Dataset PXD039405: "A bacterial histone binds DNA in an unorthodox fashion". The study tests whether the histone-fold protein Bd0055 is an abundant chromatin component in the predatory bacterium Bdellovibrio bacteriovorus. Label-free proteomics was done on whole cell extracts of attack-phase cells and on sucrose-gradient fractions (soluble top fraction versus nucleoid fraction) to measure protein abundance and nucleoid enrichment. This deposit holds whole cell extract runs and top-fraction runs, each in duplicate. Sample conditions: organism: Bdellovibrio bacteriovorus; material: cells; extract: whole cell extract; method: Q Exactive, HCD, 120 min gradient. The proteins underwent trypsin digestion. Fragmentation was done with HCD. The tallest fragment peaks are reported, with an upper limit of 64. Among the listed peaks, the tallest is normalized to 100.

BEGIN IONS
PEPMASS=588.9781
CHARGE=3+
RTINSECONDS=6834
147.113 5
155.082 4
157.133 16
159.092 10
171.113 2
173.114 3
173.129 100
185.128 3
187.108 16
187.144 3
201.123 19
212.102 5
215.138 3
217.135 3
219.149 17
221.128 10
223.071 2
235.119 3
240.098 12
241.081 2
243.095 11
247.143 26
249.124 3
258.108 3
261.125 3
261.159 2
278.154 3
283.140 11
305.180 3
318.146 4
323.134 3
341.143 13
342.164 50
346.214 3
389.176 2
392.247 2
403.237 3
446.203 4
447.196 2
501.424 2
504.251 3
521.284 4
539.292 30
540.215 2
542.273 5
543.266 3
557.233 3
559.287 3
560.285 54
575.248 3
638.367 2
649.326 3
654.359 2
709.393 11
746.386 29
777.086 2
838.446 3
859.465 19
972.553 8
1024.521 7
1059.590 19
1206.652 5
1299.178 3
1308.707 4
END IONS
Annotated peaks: y1 (147.113), y2 (278.154), y5 (560.285), y6 (746.386), y7 (859.465), y8 (972.553), y9 (1059.590), y10 (1206.652), y11^2 (654.359), b2 (201.123), y2-NH3 (261.125), y4-NH3 (446.203), a2 (173.129), int. PN (212.102), int. TF-CO (221.128), int. EQ-H2O (240.098), int. TF (249.124), int. EQ (258.108), int. PNA (283.140)
Matches:
1. SIEQTFSIIK[Carboxymethyl]PNAMK - 0.75
Measured neutral mass: 1763.912 Da